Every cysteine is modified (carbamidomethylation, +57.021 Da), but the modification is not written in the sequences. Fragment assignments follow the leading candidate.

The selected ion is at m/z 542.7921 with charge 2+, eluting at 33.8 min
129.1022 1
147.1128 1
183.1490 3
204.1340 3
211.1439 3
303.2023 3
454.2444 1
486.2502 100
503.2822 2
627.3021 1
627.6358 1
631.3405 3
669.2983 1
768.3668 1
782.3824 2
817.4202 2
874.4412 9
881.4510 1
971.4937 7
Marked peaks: y1-H2O = 129.10; y1 = 147.11; a2 = 183.15; y2 = 204.13; b2 = 211.14; y3 = 303.20; b4 = 454.24; y9++ = 486.25; y5 = 503.28; y6 = 631.34; internal PGWQAE = 669.30; b7 = 782.38; y7 = 817.42; y8 = 874.44; b8 = 881.45; y9 = 971.49
Leading candidate: IPGWQAEVGK, 99%
Modified residues: none; Calculated mass: 1083.5713 Da; Matched intensity: 98%; Bonds covered: 8 of 9; Neutral mass: 1083.570 Da; Order taken from the database: A6-E7

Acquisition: Experimental condition: run type: standard. Fragmentation by HCD. The peptides are synthetic standards.